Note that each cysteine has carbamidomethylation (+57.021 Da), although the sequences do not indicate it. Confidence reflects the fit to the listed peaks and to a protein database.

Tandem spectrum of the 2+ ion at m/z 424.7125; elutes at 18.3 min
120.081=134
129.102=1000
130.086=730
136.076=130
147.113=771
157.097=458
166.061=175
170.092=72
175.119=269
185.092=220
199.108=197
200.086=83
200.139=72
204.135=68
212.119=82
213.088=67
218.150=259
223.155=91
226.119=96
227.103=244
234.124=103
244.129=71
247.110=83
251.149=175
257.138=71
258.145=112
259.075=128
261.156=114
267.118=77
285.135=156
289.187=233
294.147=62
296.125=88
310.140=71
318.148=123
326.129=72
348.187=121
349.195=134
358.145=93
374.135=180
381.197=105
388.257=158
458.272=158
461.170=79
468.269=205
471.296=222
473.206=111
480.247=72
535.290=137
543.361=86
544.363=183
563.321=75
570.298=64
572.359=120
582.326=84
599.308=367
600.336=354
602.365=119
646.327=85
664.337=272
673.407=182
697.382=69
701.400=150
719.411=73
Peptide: SPEM(ox)VAAK
Posterior probability: 99%
Alternatives: none in contention
Mods: oxidation on M4; Elemental formula: C35H61N9O13S; Intensity explained: 53%; Protein: Small ribosomal subunit protein uS5 (rpsE, B4F1K1); Protein's organism: Proteus mirabilis; Observed mass: 847.410 Da; Stretches of unproven order: none
Ions assigned: 129.102 -> y1-H2O+ | 130.086 -> y1-NH3+ | 147.113 -> y1+ | 157.097 -> a2+ | 185.092 -> b2+ | 200.139 -> y2-H2O+ | 218.150 -> y2+ | 289.187 -> y3+ | 296.125 -> b3-H2O+ | 318.148 -> M(ox)VA internal | 349.195 -> y7-CH4SO++ | 374.135 -> PEM(ox) internal | 381.197 -> y7++ | 388.257 -> y4+ | 461.170 -> b4+ | 471.296 -> y5-CH4SO+ | 473.206 -> PEM(ox)V internal | 535.290 -> y5+ | 600.336 -> y6-CH4SO+ | 646.327 -> y6-H2O+ | 664.337 -> y6+

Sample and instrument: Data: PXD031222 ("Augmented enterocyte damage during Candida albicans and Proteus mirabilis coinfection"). Species listed for the study: Candida albicans and Proteus mirabilis HI4320. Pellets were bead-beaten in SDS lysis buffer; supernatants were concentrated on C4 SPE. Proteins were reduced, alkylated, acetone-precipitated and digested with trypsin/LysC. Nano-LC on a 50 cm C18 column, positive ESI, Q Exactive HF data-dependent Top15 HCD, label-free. Sample conditions: strain: HI4320; medium: KBM cell culture medium; treatment: none (unconditioned medium); time: 5 h. Proteins were subjected to digestion with trypsin. The instrument used was Q Exactive HF.